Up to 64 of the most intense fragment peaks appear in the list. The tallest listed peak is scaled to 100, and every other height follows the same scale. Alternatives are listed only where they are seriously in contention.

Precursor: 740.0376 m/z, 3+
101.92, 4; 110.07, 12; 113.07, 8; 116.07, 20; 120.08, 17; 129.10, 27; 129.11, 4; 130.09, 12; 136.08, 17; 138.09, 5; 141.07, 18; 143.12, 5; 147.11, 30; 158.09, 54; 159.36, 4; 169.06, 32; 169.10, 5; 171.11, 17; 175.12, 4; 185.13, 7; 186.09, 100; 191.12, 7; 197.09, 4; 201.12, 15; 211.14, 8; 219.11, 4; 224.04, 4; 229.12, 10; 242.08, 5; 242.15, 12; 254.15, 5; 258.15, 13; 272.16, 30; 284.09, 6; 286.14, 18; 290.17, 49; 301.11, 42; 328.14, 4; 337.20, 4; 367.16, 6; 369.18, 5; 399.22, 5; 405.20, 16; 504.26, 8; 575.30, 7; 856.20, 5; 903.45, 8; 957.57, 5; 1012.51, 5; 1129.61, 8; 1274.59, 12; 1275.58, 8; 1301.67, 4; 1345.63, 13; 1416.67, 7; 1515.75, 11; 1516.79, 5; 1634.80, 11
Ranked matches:
1) NADLGLAFDGDGDRLIAVDE[Methyl]K: 0.45
2) NADIGLAFDGDGDRLIAVDE[Methyl]K: 0.45
I/L variants: identical fragment masses.
Observed mass: 2217.091 Da
Assignments (top candidate):
ion	m/z
imm F	120.08
y1-H2O	129.10
imm R	129.11
y1-NH3	130.09
internal-LG-CO	143.12
y1	147.11
a2	158.09
b2-NH3	169.06
internal-LG	171.11
internal-LA	185.13
b2	186.09
internal-DL-CO	201.12
internal-DL	229.12
internal-GLA	242.15
y2-H2O	272.16
b3-NH3	284.09
internal-DLG	286.14
y2	290.17
b3	301.11
internal-DLGL	399.22
y3	405.20
y4	504.26
y5	575.30
y8	957.57
y10	1129.61
y12	1301.67
y15	1634.80

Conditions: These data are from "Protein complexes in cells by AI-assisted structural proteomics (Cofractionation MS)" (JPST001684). The sample was sourced from Bacillus subtilis subsp. subtilis str. 168. Sample details: strain: 168. Cleavage enzyme: trypsin. Analysis was carried out on Q Exactive.